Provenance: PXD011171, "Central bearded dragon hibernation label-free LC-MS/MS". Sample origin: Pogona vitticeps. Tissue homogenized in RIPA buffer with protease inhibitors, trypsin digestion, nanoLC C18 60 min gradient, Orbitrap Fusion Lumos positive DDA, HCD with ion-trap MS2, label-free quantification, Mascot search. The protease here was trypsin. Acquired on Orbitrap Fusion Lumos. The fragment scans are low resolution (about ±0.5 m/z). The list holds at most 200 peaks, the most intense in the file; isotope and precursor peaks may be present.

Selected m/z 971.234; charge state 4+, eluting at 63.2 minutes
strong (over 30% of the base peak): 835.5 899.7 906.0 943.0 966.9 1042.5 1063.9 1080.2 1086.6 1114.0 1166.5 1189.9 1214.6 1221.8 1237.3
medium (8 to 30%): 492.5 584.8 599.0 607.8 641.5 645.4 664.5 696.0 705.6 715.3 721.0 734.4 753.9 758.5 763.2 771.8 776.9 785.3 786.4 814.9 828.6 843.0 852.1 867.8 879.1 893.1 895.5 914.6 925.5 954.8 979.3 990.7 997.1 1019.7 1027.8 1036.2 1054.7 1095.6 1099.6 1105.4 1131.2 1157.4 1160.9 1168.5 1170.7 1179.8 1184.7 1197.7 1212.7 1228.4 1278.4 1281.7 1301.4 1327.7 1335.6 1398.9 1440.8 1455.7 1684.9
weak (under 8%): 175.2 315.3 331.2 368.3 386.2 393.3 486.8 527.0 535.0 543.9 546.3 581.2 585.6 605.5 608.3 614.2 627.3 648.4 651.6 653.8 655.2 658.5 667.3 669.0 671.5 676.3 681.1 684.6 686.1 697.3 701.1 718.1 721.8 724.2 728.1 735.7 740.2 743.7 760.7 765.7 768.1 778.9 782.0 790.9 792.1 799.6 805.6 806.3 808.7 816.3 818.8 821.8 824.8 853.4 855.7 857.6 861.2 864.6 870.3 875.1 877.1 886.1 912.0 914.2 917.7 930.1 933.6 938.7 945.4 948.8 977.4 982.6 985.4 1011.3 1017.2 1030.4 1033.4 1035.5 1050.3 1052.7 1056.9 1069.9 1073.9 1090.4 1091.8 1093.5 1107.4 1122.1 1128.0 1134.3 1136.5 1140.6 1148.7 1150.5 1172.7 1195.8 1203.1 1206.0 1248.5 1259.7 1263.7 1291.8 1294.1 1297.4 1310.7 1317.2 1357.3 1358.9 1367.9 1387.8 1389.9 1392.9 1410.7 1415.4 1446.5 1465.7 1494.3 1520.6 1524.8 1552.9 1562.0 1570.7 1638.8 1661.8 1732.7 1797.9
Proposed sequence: DAKAC(cam)VIHGTDLKDMTAEQIDEILQNHTEIVFAR
Est. probability: 0.99
Lower-ranked matches: nothing close
Mods: carbamidomethylation on C5
Chemical formula: C166H269N47O56S2
Calculated mass: 3880.9088 Da
Source protein: Sodium/potassium-transporting ATPase subunit alpha (ATP1A3, A0ABM5ETC5)
Fragment ions:
y1+	175.2
y3+	393.3
y5+	605.5
y6+	734.4
y7+	835.5
y9+	1086.6
y10+	1214.6
y10++	607.8
y11+	1327.7
y11++	664.5
y12+	1440.8
y12++	721.0
y14+	1684.9
y14++	843.0
y15+	1797.9
y15++	899.7
y18++	1063.9
y19++	1114.0
y20++	1179.8
y21++	1237.3
y22++	1301.4
y25++	1465.7
y26++	1494.3
y27+++	1042.5
y28+++	1080.2
y30+++	1166.5
y31+++	1189.9
b4+	386.2
b5+	546.3
b6+	645.4
b7+	758.5
b8+	895.5
b11+	1168.5
b11++	584.8
b12+	1281.7
b12++	641.5
b13++	705.6
b14+	1524.8
b14++	763.2
b15++	828.6
b16++	879.1
b17++	914.6
b18++	979.3
b19+++	696.0
b20++	1099.6
b21++	1157.4
b21+++	771.8
b22++	1221.8
b22+++	814.9
b23++	1278.4
b25++	1398.9
b26++	1455.7
b30+++	1131.2
y10-NH3+	1197.7
y11-NH3+	1310.7
y18-H2O++	1054.7
y20-H2O++	1170.7
b6-H2O+	627.3
b10-H2O+	1035.5
b22-H2O++	1212.7
precursor-H2O++++	966.9